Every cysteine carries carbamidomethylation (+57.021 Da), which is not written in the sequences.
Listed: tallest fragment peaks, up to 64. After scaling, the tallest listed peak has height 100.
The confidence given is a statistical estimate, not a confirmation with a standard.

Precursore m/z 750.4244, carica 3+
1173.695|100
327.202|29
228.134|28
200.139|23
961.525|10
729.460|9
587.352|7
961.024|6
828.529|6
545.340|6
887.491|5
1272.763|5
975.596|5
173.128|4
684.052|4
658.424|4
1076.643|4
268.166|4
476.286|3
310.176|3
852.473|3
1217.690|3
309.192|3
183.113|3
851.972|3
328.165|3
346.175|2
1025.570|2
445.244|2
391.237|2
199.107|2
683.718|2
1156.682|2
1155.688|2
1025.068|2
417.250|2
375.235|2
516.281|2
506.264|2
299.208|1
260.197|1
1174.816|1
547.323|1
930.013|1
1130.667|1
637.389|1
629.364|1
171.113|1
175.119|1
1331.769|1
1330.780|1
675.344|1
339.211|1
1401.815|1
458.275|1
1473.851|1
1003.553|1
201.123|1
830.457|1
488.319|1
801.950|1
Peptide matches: {"SLKFATEAAITILRIDDMIK": "fairly confident"}
Modifications: none | Precursor error: +0.6 ppm | Matched intensity: 19% | Bonds covered: 11 of 19 | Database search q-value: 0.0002
Peak identities:
ion	m/z
a2	173.128
b2-18	183.113
b2	201.123
y2	260.197
y3	391.237
b4-18	458.275
b4	476.286
y4	506.264
b5	547.323
y18^3	683.718
y18^3 M+1	684.052
y15^2	851.972
y15^2 M+1	852.473
y16^2	887.491
b17^2	930.013
y17^2	961.024
y17^2 M+1	961.525
y8	1003.553
y18^2	1025.068
y18^2 M+1	1025.570
y10	1217.690
y11	1330.780
y12	1401.815
Apparently also in the isolation window: NLVPTFVALGLSLR (2+), giving y1 175.119, b2 228.134, b3 327.202, y3 375.235, y4 488.319, y5 545.340, y6 658.424, y7 729.460, y8 828.529, y9 975.596, y10 1076.643, y11 1173.695, y12 1272.763

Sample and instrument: Sample from Drosophila melanogaster. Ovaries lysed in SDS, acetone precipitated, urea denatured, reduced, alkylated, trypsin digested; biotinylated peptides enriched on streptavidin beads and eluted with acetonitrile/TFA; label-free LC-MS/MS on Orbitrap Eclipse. Sample conditions: material: ovary; extract: streptavidin-enriched biotinylated peptides. The digest was prepared with trypsin. Fragmentation was carried out by HCD, with Orbitrap Eclipse as the instrument.